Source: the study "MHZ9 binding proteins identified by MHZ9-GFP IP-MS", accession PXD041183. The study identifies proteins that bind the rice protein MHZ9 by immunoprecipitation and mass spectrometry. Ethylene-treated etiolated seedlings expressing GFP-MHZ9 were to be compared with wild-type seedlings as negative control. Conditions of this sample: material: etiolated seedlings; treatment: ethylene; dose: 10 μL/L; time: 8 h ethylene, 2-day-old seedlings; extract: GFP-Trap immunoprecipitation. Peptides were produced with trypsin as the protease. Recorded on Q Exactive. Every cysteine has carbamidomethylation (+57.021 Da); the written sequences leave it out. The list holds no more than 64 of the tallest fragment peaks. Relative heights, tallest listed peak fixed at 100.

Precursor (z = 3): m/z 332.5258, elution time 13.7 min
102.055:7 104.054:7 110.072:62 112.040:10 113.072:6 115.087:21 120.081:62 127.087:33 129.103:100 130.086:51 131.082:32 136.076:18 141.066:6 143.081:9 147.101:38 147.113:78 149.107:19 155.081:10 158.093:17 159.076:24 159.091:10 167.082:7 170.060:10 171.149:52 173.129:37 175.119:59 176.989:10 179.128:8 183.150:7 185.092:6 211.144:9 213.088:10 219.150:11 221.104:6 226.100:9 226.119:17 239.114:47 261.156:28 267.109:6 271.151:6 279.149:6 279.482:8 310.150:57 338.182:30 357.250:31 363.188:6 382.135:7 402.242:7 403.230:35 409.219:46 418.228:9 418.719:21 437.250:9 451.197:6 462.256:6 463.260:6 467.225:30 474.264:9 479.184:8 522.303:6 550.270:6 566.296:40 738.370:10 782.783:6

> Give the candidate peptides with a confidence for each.
- THAVLAAANK	almost certain

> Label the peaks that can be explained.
{"y1-H2O": 129.103, "y1": 147.113, "H immonium": 110.072, "b3": 310.150, "y1-NH3": 130.086, "b2": 239.114, "b4": 409.219, "y4": 403.230, "y2^2+": 131.082, "y2": 261.156, "y5": 474.264, "b5": 522.303, "b2-H2O": 221.104}

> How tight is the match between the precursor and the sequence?
The deviation from the calculated m/z of 332.5259 is -0.4 ppm.

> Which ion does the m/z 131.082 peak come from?
m/z 131.082 is labelled y2^2+, which refers to the last 2 residues (NK), charge 2+.

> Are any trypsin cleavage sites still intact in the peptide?
None.